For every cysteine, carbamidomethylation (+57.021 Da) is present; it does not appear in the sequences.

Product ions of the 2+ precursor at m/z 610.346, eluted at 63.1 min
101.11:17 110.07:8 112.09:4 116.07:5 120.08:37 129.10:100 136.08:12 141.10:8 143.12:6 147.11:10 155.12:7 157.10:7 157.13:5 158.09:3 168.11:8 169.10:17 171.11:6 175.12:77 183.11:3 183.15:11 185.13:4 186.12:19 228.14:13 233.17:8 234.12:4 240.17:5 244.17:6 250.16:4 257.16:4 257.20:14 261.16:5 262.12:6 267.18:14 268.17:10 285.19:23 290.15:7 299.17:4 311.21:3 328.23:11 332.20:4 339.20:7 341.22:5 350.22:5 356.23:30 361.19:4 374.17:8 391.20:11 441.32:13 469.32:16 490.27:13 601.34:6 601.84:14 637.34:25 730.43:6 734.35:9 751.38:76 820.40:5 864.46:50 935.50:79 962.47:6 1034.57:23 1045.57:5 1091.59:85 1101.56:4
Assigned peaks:
175.12 y1 +R
290.15 y2 +D
391.20 y3 +T
490.27 y4 +V
637.34 y5 +F
751.38 y6 +N
864.46 y7 +I
935.50 y8 +A
1034.57 y9 +V
1091.59 y10 +G
186.12 b2 +KG
285.19 b3 +V
356.23 b4 +A
469.32 b5 +I
730.43 b7 +NF
1045.57 b10 +VTD
158.09 y1-NH3
374.17 y3-NH3
734.35 y6-NH3
168.11 b2-H2O
169.10 b2-NH3
267.18 b3-H2O
268.17 b3-NH3
339.20 b4-NH3
101.11 a1
257.20 a3
328.23 a4
441.32 a5
601.34 p-H2O^2
601.84 p-NH3^2
129.10 internal-GV-CO
143.12 internal-VA-CO
157.10 internal-GV
157.13 internal-AI-CO
171.11 internal-VA
185.13 internal-AI
228.14 internal-IN
234.12 internal-NF-CO
262.12 internal-NF
299.17 internal-AIN
341.22 internal-GVAI
361.19 internal-NFV
112.09 immonium R-NH3
120.08 immonium F
Putative peptide: KGVAINFVTDR, probability 99%
PTMs: none | Share of listed intensity explained: 88% | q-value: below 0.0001 | Species: Candida albicans | Observed mass: 1218.677 Da | Residues whose order the peaks leave open: none

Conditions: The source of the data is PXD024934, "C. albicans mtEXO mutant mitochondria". Sample species: Candida albicans. Conditions of this sample: material: isolated mitochondria; extract: FASP trypsin digest. Proteins were proteolysed with trypsin. How were the spectra acquired? On LTQ Orbitrap Elite, using HCD.